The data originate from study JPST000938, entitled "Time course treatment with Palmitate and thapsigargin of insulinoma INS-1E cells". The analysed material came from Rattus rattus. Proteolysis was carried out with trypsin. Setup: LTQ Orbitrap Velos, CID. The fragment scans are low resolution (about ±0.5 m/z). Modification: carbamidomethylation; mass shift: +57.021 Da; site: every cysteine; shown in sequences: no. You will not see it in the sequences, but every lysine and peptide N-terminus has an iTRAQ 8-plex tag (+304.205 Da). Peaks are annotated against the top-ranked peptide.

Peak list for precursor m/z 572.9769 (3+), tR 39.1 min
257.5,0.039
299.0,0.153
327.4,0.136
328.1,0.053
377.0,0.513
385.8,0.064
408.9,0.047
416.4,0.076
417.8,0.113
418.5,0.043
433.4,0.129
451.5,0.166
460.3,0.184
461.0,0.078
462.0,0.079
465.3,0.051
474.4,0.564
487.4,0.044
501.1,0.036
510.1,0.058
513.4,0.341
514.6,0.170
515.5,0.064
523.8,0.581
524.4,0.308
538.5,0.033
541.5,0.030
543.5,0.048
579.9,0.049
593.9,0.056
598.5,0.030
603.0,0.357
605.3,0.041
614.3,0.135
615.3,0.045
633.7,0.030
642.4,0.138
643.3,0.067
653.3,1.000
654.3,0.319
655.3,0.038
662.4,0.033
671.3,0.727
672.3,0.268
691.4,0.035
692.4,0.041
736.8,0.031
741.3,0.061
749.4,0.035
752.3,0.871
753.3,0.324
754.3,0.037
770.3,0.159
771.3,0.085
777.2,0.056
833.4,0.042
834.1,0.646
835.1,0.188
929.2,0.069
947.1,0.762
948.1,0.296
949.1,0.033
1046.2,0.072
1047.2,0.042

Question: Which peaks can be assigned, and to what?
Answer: 513.4 [y5], 671.3 [y7 +GT], 770.3 [y8 +V], 385.8 [y8(2+)], 662.4 [b4], 777.2 [b5 +D], 834.1 [b6 +G], 417.8 [b6(2+)], 947.1 [b7 +L], 474.4 [b7(2+)], 523.8 [b8(2+) +V], 603.0 [b10(2+) +GT], 327.4 [y7-H2O(2+)], 642.4 [b11-H2O(2+)], 433.4 [y9-H2O(2+) or b1], 614.3 [y6 or y13(2+)], 672.3 [y7 iso1], 771.3 [y8 iso1], 835.1 [b6 iso1], 948.1 [b7 iso1]

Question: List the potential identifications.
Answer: QGDGDGLVGTPGLAR
Probability correct: 99%
Competing matches: nothing close

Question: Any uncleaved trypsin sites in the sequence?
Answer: None.